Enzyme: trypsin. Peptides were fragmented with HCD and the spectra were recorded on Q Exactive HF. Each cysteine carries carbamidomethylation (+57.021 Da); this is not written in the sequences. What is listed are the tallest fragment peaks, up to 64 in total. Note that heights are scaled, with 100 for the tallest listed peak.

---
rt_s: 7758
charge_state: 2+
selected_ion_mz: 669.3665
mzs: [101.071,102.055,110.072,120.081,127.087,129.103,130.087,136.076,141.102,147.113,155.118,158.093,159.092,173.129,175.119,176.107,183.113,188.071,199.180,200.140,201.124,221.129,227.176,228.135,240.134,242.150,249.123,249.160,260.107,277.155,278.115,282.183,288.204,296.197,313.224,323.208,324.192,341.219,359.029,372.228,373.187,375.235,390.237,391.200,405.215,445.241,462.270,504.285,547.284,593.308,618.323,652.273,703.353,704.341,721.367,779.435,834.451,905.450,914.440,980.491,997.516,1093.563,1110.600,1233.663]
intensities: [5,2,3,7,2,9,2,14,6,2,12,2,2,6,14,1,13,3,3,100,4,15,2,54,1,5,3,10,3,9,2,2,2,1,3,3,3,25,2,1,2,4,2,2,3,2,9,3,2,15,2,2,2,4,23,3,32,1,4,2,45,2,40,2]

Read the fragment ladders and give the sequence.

The precursor ion (m/z 669.3665, charge 2+) has a neutral mass of 1336.718 Da.

The y ions, taken from the C-terminus, build up from water plus a proton (19.018):
y1 175.119: +156.101 = R
y2 288.204: +113.085 = L/I
y3 375.235: +87.031 = S
y4 462.270: +87.035 = S
y5 593.308: +131.038 = M
y6 721.367: +128.059 = Q
y7 834.451: +113.084 = L/I
y8 997.516: +163.065 = Y
y9 1110.600: +113.084 = L/I
Remainder from the last y ion to MH+: 227.13 = a gap (could be A + R, or L/I + N, or Q + V, in either order)

The b series is read from the N-terminus and starts from a proton (1.007):
b2 228.135: +227.128 = a gap (could be A + R, or L/I + N, or Q + V, in either order)
b3 341.219: +113.084 = L/I
b4 504.285: +163.066 = Y

Result: [227.128 Da]LYLQMSSLR, incomplete where a mass is shown. Each L may be isoleucine.

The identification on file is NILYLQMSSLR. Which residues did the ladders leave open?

The gap of 227.128 is NI, calculated 227.127.
Peptide mass: 1336.717 Da (calculated).

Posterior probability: 99%
Annotation: 101.071 imm Q, 136.076 imm Y, 158.093 y1-17, 173.129 int SL-28, 175.119 y1, 183.113 int SL-18, 199.180 int IL-28, 200.140 a2, 201.124 int SL, 227.176 int IL, 228.135 b2, 242.150 int LQ, 249.160 int LY-28, 260.107 int QM, 277.155 int LY, 288.204 y2, 313.224 a3, 323.208 b3-18, 324.192 b3-17, 341.219 b3, 375.235 y3, 390.237 int ILY, 405.215 int YLQ, 445.241 y4-17, 462.270 y4, 504.285 b4, 593.308 y5, 703.353 y6-18, 704.341 y6-17, 721.367 y6, 834.451 y7, 980.491 y8-17, 997.516 y8, 1110.600 y9